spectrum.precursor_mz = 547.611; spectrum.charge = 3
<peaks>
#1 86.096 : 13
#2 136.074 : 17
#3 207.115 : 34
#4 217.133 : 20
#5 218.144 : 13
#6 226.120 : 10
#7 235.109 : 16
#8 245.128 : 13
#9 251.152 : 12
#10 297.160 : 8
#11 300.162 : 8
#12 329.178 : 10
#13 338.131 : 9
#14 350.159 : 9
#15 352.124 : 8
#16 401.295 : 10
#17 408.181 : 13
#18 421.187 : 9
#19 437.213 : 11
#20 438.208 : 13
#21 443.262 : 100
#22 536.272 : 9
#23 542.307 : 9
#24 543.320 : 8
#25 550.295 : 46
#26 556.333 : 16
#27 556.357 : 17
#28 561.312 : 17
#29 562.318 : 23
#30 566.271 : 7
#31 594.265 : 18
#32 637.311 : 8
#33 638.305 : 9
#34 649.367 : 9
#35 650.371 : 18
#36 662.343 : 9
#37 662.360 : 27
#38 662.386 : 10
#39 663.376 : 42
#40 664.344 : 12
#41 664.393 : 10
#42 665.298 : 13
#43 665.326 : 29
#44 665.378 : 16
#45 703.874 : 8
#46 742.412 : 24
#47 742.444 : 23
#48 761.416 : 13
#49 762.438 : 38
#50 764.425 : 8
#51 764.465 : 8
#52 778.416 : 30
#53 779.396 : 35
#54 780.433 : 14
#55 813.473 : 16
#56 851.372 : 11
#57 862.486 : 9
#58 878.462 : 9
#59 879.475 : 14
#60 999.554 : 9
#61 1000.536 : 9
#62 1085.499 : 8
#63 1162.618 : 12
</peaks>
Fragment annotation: 443.26 [y(4)] | 556.36 [y(5) +L] | 742.44 [y(6) +W] | 813.47 [y(7) +A] | 999.55 [y(8) +W] | 1162.62 [y(9) +Y] | 703.87 [y(11)^2+ +PF] | 235.11 [b(2) +AY] | 1085.50 [b(8)] | 207.12 [a(2)] | 297.16 [internal PQA] | 86.10 [imm L/I] | 136.07 [imm Y]
Call: AYPFYWAWLPQAK
Estimated confidence: almost certain
Close rivals: n/a
Modified residues: none
Molecular formula: C85H109N17O17
Intensity explained: 27%
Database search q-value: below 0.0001
From protein: Phosphatidylinositol 4-kinase type 2-alpha (PI4K2A, Q9BTU6)
Position in protein: 361-373
Species: Homo sapiens
Measured neutral mass: 1639.811 Da
Stretches of unproven order: A1-Y2, P3-F4, P10-K13

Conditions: The specimen is from Homo sapiens. For digestion, trypsin was used. Instrument = TripleTOF 5600.